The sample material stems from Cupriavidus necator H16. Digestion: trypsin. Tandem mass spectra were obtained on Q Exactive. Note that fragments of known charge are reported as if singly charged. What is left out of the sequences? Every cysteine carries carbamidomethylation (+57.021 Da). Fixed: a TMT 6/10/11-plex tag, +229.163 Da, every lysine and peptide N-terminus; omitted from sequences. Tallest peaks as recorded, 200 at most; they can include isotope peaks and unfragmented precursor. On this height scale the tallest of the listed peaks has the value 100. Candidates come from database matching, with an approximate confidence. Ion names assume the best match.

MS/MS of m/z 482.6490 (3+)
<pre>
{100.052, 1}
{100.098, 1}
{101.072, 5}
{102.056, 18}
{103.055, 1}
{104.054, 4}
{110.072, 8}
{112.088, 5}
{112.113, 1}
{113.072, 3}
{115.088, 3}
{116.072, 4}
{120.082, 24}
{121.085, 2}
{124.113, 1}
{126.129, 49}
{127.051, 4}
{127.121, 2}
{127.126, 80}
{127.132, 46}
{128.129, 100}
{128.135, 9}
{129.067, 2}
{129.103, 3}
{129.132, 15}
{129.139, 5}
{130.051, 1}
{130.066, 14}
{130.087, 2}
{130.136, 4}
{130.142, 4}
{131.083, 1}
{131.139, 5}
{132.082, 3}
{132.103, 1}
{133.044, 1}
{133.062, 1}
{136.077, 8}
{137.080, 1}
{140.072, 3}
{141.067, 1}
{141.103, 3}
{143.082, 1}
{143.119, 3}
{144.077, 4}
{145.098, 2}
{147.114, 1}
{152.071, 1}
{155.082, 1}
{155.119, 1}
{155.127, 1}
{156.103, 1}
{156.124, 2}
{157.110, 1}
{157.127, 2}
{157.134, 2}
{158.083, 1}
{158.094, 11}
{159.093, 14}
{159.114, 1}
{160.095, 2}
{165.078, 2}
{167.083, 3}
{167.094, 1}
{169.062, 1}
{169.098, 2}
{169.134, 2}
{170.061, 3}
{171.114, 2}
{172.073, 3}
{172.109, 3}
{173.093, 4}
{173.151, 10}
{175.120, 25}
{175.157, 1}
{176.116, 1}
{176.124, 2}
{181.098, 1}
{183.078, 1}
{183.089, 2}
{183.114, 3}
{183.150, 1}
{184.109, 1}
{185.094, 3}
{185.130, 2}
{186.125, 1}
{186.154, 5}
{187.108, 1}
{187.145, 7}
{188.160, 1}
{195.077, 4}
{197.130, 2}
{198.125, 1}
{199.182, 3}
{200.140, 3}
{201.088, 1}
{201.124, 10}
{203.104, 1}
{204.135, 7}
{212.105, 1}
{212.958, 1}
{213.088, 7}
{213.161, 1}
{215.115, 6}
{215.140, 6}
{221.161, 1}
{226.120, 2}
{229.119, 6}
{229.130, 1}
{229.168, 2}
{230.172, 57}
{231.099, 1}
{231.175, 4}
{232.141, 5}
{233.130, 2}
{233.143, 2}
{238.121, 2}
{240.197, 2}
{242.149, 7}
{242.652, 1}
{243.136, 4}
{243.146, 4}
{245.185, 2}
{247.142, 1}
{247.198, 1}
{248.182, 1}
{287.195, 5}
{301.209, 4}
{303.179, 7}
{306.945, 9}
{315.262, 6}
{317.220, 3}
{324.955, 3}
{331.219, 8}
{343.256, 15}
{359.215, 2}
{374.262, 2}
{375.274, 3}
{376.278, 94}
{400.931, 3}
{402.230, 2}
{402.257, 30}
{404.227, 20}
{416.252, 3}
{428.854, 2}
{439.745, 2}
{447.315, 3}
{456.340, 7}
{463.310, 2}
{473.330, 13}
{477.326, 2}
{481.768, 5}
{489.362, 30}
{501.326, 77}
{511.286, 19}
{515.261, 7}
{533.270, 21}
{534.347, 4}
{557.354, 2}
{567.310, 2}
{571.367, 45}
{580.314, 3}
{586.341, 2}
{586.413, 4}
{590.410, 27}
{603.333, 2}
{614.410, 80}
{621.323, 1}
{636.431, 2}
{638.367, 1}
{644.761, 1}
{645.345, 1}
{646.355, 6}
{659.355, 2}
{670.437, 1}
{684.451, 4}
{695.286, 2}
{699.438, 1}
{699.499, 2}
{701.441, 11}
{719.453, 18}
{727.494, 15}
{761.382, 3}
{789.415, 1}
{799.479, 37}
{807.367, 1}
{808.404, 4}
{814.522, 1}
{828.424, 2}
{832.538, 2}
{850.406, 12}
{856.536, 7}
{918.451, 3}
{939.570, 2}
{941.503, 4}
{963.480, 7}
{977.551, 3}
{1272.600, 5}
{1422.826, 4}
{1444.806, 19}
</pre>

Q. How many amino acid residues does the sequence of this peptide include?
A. 9 residues long.

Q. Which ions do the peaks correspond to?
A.
y_1: 376.28
y_2: 489.36
y_2^2: 245.19
y_3: 590.41
y_4: 719.45
y_5: 832.54
b_1: 331.22
b_2: 402.26
b_3: 501.33
b_4: 614.41
b_5: 727.49
b_6: 856.54
y_3-NH3^2: 287.20
y_4-H2O: 701.44
y_5-H2O: 814.52
b_7-H2O: 939.57
a_2: 374.26
a_3: 473.33
a_4: 586.41
a_5: 699.50
Imm-E: 102.06
tag ion: 230.17
tag reporter: 126.13
tag reporter: 127.12
tag reporter: 127.13
tag reporter: 127.13
tag reporter: 128.13
tag reporter: 128.14
tag reporter: 129.13
tag reporter: 129.14
tag reporter: 130.14
tag reporter: 130.14
tag reporter: 131.14
tag ion isotope: 231.18

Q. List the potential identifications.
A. TAVLIETLK (almost certain)

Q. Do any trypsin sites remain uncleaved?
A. No, none.

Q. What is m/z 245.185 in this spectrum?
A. Ion: y_2^2. m/z: 245.185. Corresponds to the last 2 residues (LK), charge 2+.